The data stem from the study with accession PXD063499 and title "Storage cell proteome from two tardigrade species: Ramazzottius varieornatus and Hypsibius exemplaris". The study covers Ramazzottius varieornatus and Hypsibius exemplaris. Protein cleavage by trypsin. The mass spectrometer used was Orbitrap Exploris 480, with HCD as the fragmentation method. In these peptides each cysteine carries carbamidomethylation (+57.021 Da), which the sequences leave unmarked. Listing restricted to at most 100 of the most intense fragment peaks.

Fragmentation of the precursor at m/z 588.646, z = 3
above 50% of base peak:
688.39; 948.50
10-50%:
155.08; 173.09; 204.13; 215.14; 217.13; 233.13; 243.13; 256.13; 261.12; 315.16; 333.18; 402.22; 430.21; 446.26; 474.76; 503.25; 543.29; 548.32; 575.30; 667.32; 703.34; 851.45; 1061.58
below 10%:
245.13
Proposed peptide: ATTPFGQLPYIEIEGK (0.99)
Modified residues: none | Explained intensity: 90% | Bonds covered: 9 of 15 | Species: Ramazzottius varieornatus | Observed mass: 1762.916 Da
What each peak is: 155.08 (b2-H2O+); 173.09 (b2+); 204.13 (y2+); 215.14 (int. IE-CO); 217.13 (int. PF-CO); 233.13 (int. PY-CO); 243.13 (int. IE); 245.13 (int. PF); 256.13 (b3-H2O+); 261.12 (int. PY); 315.16 (y3-H2O+); 333.18 (y3+); 430.21 (int. PFGQ); 446.26 (y4+); 474.76 (y8++); 503.25 (int. PYIE); 575.30 (y5+); 688.39 (y6+); 703.34 (b7+); 851.45 (y7+); 948.50 (y8+); 1061.58 (y9+)